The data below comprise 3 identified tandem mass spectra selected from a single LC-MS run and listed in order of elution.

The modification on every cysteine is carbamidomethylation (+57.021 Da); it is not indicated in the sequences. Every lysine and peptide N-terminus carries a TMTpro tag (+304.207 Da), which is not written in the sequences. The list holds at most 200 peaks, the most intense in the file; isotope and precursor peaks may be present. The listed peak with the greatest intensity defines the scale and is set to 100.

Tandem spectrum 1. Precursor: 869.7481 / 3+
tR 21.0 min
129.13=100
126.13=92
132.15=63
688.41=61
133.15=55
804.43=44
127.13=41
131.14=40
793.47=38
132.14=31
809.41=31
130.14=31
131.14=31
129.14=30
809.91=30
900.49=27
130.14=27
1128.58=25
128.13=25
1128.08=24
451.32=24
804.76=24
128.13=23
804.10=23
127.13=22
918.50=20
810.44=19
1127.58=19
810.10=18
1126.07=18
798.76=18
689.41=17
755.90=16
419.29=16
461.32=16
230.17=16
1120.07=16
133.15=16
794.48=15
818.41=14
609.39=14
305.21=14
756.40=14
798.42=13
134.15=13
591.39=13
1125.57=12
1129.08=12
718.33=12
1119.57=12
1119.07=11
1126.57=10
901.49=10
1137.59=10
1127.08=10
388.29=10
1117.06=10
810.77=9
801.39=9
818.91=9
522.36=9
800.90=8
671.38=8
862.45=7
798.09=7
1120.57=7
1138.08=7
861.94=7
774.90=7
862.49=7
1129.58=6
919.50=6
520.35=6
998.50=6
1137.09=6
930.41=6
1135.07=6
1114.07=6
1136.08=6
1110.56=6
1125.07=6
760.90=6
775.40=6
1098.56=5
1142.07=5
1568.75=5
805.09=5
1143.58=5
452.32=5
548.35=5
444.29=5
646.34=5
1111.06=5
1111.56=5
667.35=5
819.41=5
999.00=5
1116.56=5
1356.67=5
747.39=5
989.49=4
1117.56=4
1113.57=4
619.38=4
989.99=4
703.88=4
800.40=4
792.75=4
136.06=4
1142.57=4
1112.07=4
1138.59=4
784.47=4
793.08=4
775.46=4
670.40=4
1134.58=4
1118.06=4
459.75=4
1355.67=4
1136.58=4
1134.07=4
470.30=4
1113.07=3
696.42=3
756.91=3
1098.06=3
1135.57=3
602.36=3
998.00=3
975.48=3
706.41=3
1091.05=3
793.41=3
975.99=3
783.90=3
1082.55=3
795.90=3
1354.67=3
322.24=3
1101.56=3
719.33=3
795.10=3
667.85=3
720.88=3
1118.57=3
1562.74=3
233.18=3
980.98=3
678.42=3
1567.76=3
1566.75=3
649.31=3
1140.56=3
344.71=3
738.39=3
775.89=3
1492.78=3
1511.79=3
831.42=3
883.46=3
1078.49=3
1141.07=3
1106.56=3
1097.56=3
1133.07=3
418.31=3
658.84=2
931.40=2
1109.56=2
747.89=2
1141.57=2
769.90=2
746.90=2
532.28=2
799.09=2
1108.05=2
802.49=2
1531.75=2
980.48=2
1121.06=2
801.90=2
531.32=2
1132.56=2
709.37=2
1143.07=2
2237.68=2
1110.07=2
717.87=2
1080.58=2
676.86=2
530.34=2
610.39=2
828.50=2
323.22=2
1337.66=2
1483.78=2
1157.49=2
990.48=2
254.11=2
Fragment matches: 451.32 [y1] | 522.36 [y2] | 609.39 [y3] | 696.42 [y4] | 793.47 [y5] | 461.32 [b1] | 548.35 [b2] | 619.38 [b3] | 678.42 [y4-H2O] | 775.46 [y5-H2O] | 862.49 [y6-H3PO4] | 755.90 [y11-H3PO4 2+] | 861.94 [y13-H3PO4 2+] | 530.34 [b2-H2O] | 531.32 [b2-NH3] | 602.36 [b3-NH3] | 688.41 [b4-H3PO4] | 344.71 [b4-H3PO4 2+] | 900.49 [b6-H3PO4] | 532.28 [b7-H3PO4 2+] | 667.35 [b9-H3PO4 2+] | 717.87 [b10-H3PO4 2+] | 774.90 [b11-H3PO4 2+] | 520.35 [a2] | 591.39 [a3] | 305.21 [whole tag] | 126.13 [reporter ion] | 127.13 [reporter ion] | 127.13 [reporter ion] | 128.13 [reporter ion] | 128.13 [reporter ion] | 129.13 [reporter ion] | 129.14 [reporter ion] | 130.14 [reporter ion] | 130.14 [reporter ion] | 131.14 [reporter ion] | 131.14 [reporter ion] | 132.14 [reporter ion] | 132.15 [reporter ion] | 133.15 [reporter ion] | 133.15 [reporter ion] | 134.15 [reporter ion] | 452.32 [y1 isotope] | 610.39 [y3 isotope] | 667.85 [b9-H3PO4 2+ isotope] | 689.41 [b4-H3PO4 isotope] | 756.40 [y11-H3PO4 2+ isotope] | 756.91 [y11-H3PO4 2+ 2nd isotope] | 775.40 [b11-H3PO4 2+ isotope] | 775.89 [b11-H3PO4 2+ 2nd isotope] | 794.48 [y5 isotope] | 862.45 [y13-H3PO4 2+ isotope] | 901.49 [b6-H3PO4 isotope]
Potential peptides:
1. RSAS(ph)PDYNRTNS(ph)PSSAK selected as M+1 (confidence 0.95)
Formula: C90[13C]14H172N28[15N]4O41P2
Taxon: Mus musculus

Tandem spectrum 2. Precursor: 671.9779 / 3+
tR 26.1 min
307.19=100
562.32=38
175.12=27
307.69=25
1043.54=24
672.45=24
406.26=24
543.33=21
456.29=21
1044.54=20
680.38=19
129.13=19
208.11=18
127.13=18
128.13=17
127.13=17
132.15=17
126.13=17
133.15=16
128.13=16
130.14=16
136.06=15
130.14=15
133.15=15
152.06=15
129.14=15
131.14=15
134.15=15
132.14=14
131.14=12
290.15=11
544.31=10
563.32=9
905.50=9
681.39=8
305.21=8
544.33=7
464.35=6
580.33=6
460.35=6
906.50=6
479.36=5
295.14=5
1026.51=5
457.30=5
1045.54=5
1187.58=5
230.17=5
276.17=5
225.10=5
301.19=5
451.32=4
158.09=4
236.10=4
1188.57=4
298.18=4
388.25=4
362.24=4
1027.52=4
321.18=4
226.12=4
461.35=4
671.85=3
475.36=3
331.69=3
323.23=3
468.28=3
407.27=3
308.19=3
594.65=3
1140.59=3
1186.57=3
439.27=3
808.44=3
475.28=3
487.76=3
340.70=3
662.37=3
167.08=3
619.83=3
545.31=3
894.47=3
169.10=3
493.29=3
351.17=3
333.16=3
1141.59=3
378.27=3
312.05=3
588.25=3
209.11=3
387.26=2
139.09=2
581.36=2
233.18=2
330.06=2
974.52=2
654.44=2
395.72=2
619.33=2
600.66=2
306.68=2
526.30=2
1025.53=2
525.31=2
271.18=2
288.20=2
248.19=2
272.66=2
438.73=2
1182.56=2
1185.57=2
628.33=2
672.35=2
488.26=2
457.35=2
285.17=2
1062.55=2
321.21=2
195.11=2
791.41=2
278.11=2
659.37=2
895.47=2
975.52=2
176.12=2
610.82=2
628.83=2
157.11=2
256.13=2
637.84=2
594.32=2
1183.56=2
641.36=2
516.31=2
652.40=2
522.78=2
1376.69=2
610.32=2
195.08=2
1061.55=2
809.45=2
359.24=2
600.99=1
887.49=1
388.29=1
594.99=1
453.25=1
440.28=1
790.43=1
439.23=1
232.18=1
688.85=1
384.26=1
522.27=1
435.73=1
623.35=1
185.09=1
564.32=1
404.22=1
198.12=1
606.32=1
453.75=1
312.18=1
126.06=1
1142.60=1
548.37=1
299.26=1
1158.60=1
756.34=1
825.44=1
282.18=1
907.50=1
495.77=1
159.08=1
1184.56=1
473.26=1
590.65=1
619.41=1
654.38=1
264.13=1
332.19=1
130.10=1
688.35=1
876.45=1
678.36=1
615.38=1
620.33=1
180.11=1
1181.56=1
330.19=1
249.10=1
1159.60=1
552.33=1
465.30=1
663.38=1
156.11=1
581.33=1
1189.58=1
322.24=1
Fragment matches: 175.12 [y1] | 288.20 [y2] | 359.24 [y3] | 456.29 [y4] | 543.33 [y5] | 680.38 [y6] | 340.70 [y6 2+] | 808.44 [y7] | 905.50 [y8] | 453.25 [y8 2+] | 406.26 [b1] | 493.29 [b2] | 157.11 [y1-H2O] | 158.09 [y1-NH3] | 271.18 [y2-NH3] | 439.27 [y4-NH3] | 525.31 [y5-H2O] | 526.30 [y5-NH3] | 662.37 [y6-H2O] | 331.69 [y6-H2O 2+] | 790.43 [y7-H2O] | 791.41 [y7-NH3] | 395.72 [y7-H2O 2+] | 887.49 [y8-H2O] | 974.52 [y9-H3PO4] | 487.76 [y9-H3PO4 2+] | 1061.55 [y10-H3PO4] | 1158.60 [y11-H3PO4] | 628.33 [y12-H3PO4 2+] | 475.28 [b2-H2O] | 562.32 [b3-H3PO4] | 659.37 [b4-H3PO4] | 378.27 [a1] | 465.30 [a2] | 256.13 [internal SPA] | 282.18 [internal PAL] | 305.21 [whole tag] | 126.13 [reporter ion] | 127.13 [reporter ion] | 127.13 [reporter ion] | 128.13 [reporter ion] | 128.13 [reporter ion] | 129.13 [reporter ion] | 129.14 [reporter ion] | 130.14 [reporter ion] | 130.14 [reporter ion] | 131.14 [reporter ion] | 131.14 [reporter ion] | 132.14 [reporter ion] | 132.15 [reporter ion] | 133.15 [reporter ion] | 133.15 [reporter ion] | 134.15 [reporter ion] | 176.12 [y1 isotope] | 332.19 [y6-H2O 2+ isotope] | 407.27 [b1 isotope] | 453.75 [y8 2+ isotope] | 457.30 [y4 isotope] | 488.26 [y9-H3PO4 2+ isotope] | 544.33 [y5 isotope] | 563.32 [b3-H3PO4 isotope] | 564.32 [b3-H3PO4 2nd isotope] | 628.83 [y12-H3PO4 2+ isotope] | 663.38 [y6-H2O isotope] | 681.39 [y6 isotope] | 809.45 [y7 isotope] | 906.50 [y8 isotope] | 907.50 [y8 2nd isotope] | 975.52 [y9-H3PO4 isotope] | 1062.55 [y10-H3PO4 isotope] | 1159.60 [y11-H3PO4 isotope]
Potential peptides:
1. TSS(ph)PPSS(ph)PQHSPALR selected as M+1 (confidence 0.90)
Formula: C73[13C]7H132N22[15N]2O32P2
Taxon: Mus musculus

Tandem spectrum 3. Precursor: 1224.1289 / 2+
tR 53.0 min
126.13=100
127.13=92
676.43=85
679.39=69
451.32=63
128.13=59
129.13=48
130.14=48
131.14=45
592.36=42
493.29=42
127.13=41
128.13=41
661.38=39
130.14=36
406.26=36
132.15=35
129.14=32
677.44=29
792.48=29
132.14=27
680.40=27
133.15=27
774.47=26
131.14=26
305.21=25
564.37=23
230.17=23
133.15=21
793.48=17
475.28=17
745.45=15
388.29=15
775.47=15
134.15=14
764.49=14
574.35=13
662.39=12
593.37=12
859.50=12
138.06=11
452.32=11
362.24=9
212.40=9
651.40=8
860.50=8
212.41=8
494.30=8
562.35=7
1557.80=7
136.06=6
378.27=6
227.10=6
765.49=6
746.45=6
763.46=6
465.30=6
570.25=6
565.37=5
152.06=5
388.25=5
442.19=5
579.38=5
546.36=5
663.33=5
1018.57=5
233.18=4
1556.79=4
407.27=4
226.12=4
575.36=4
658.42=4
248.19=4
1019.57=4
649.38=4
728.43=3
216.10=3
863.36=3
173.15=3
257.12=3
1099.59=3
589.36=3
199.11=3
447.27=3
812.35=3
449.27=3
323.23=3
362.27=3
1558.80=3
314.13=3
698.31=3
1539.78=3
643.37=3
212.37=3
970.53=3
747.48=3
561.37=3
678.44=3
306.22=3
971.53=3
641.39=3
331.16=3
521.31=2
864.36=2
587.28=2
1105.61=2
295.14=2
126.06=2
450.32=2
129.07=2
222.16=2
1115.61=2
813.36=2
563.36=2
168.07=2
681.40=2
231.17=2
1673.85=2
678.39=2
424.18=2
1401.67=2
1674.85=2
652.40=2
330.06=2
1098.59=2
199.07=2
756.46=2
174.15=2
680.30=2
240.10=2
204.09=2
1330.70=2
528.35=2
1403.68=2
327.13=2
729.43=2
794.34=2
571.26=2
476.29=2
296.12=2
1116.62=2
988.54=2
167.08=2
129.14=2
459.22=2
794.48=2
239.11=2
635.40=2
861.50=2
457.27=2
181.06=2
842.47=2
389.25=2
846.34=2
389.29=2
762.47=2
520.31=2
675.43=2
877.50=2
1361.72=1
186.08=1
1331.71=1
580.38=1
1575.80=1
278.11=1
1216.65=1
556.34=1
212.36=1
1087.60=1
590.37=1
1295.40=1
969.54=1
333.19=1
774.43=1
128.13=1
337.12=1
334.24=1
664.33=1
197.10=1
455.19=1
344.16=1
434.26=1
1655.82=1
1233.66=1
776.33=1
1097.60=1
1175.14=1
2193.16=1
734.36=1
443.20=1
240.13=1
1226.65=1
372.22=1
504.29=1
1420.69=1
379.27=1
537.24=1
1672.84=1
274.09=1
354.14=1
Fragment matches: 451.32 [y1] | 579.38 [y2] | 676.43 [y3] | 406.26 [b1] | 493.29 [b2] | 592.36 [b3] | 679.39 [b4] | 792.48 [b5] | 1018.57 [b7] | 1105.61 [b8] | 1233.66 [b9] | 1361.72 [b10] | 561.37 [y2-H2O] | 562.35 [y2-NH3] | 658.42 [y3-H2O] | 745.45 [y4-H3PO4] | 859.50 [y5-H3PO4] | 1115.61 [y7-H3PO4] | 1330.70 [y9-H3PO4] | 1556.79 [y11-H3PO4] | 475.28 [b2-H2O] | 574.35 [b3-H2O] | 661.38 [b4-H2O] | 774.47 [b5-H2O] | 1087.60 [b8-H2O] | 1672.84 [b13-H3PO4] | 378.27 [a1] | 465.30 [a2] | 564.37 [a3] | 651.40 [a4] | 764.49 [a5] | 199.11 [internal PE-CO] | 216.10 [internal SQ] | 226.12 [internal PQ] | 227.10 [internal PE] | 257.12 [internal QQ] | 296.12 [internal PES-H2O] | 314.13 [internal PES] | 344.16 [internal SQQ] | 442.19 [internal PESQ] | 570.25 [internal PESQQ] | 698.31 [internal PESQQQ] | 305.21 [whole tag] | 126.13 [reporter ion] | 127.13 [reporter ion] | 127.13 [reporter ion] | 128.13 [reporter ion] | 128.13 [reporter ion] | 128.13 [reporter ion] | 129.13 [reporter ion] | 129.14 [reporter ion] | 129.14 [reporter ion] | 130.14 [reporter ion] | 130.14 [reporter ion] | 131.14 [reporter ion] | 131.14 [reporter ion] | 132.14 [reporter ion] | 132.15 [reporter ion] | 133.15 [reporter ion] | 133.15 [reporter ion] | 134.15 [reporter ion] | 306.22 [whole tag isotope] | 379.27 [a1 isotope] | 407.27 [b1 isotope] | 443.20 [internal PESQ isotope] | 452.32 [y1 isotope] | 476.29 [b2-H2O isotope] | 494.30 [b2 isotope] | 563.36 [y2-NH3 isotope] | 565.37 [a3 isotope] | 571.26 [internal PESQQ isotope] | 575.36 [b3-H2O isotope] | 580.38 [y2 isotope] | 593.37 [b3 isotope] | 652.40 [a4 isotope] | 662.39 [b4-H2O isotope] | 677.44 [y3 isotope] | 678.44 [y3 2nd isotope] | 680.40 [b4 isotope] | 681.40 [b4 2nd isotope] | 746.45 [y4-H3PO4 isotope] | 765.49 [a5 isotope] | 775.47 [b5-H2O isotope] | 793.48 [b5 isotope] | 794.48 [b5 2nd isotope] | 860.50 [y5-H3PO4 isotope] | 861.50 [y5-H3PO4 2nd isotope] | 1019.57 [b7 isotope] | 1116.62 [y7-H3PO4 isotope] | 1331.71 [y9-H3PO4 isotope] | 1557.80 [y11-H3PO4 isotope] | 1558.80 [y11-H3PO4 2nd isotope] | 1673.85 [b13-H3PO4 isotope] | 1674.85 [b13-H3PO4 2nd isotope]
Potential peptides:
1. TSVSLPESQQQNS(ph)PQK selected as M+1 (confidence 0.98)
Formula: C88[13C]14H171N24[15N]4O38P
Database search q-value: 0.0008
Taxon: Mus musculus

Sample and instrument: Sample source (organism): Mus musculus. Experimental condition: run type: fraction series; material: leukemia cells from xenograft; health: CRLF2-rearranged Ph-like B-cell acute lymphoblastic leukemia; treatment: ruxolitinib in vivo; extract: TiO2 phosphopeptide enrichment; mixed channels: ruxolitinib 0, 3, 7, 28, 56 days in two xenograft models; fraction: 14. The peptides come from proteins digested with trypsin. The spectra come from Q Exactive HF, and fragmentation was by HCD.